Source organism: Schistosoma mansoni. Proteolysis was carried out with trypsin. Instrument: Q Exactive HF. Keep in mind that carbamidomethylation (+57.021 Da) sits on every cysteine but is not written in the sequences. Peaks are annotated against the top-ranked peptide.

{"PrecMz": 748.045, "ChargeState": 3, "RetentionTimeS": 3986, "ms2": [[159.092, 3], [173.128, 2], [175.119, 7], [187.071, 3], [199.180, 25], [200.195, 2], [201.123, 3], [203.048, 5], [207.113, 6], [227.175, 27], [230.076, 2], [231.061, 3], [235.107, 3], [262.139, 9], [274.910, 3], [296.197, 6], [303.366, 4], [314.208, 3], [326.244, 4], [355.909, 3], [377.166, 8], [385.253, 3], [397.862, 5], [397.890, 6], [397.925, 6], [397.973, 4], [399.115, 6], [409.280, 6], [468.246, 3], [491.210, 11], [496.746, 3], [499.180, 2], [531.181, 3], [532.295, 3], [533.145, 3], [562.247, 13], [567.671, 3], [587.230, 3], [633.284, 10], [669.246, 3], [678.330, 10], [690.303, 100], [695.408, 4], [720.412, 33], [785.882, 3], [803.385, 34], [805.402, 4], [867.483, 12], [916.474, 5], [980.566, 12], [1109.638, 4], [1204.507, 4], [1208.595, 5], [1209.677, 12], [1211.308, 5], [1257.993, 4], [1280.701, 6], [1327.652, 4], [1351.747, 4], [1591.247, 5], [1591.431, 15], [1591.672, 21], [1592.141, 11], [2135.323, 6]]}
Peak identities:
173.128	int(VT-CO)
199.180	a2
201.123	int(VT)
227.175	b2
230.076	int(ND)
231.061	int(DD)
262.139	y2
296.197	int(LVT-H2O)
314.208	int(LVT)
326.244	b3
377.166	y3
409.280	b4-H2O
491.210	y4
562.247	y5
633.284	y6
690.303	y7
803.385	y8
916.474	y9
Ranked matches:
#1 ILVTVDGLNDDGNLIGAANDDK | probable
Modifications: none
Molecular formula: C94H156N26O37
Matched intensity: 50%
Neutral mass: 2241.113 Da
Probable second peptide in the scan: AYQEASEIAATQLFPTHPIR/3 at m/z 748.38, with y1 175.119, b2 235.107, y3 385.253, y6 720.412, y7 867.483, y8 980.566, y10 1209.677, y11 1280.701, y12 1351.747